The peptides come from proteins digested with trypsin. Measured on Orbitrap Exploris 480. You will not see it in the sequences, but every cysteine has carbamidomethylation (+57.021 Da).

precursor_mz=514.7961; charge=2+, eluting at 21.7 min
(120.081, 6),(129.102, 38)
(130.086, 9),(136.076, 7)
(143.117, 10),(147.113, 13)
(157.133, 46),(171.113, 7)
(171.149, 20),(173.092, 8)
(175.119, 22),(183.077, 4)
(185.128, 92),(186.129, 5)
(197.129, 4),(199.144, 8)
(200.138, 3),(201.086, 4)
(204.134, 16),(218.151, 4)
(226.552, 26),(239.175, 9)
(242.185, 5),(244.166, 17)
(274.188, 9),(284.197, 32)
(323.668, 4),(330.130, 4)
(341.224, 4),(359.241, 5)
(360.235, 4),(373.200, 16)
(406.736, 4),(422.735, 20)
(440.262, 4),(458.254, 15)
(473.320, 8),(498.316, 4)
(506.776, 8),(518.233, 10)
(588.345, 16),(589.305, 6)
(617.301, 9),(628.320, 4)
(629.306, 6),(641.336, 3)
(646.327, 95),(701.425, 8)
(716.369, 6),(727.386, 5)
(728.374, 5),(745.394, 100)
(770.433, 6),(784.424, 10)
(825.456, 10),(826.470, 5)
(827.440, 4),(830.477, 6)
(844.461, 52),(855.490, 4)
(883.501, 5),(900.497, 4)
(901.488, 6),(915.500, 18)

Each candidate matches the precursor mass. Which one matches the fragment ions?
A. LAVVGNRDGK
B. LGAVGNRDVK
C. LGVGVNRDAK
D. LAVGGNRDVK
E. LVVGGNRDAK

Candidate A, LAVVGNRDGK. b and y ions matched: 14 for A, 5 for B, 5 for C, 10 for D and 4 for E.

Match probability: 99%
Fragment matches: {"y1-H2O": 129.102, "y1-NH3": 130.086, "AV-CO internal": 143.117, "y1": 147.113, "a2": 157.133, "AV internal": 171.113, "VV-CO internal": 171.149, "b2": 185.128, "b2 iso1": 186.129, "VV internal": 199.144, "y2": 204.134, "b3": 284.197, "y6(2+)": 323.668, "y7(2+)": 373.200, "y8(2+)": 422.735, "y9(2+)": 458.254, "y5": 589.305, "y6-H2O": 628.320, "y6": 646.327, "y7-H2O": 727.386, "y7-NH3": 728.374, "y7": 745.394, "b8": 825.456, "y8-NH3": 827.440, "y8": 844.461, "y9": 915.500}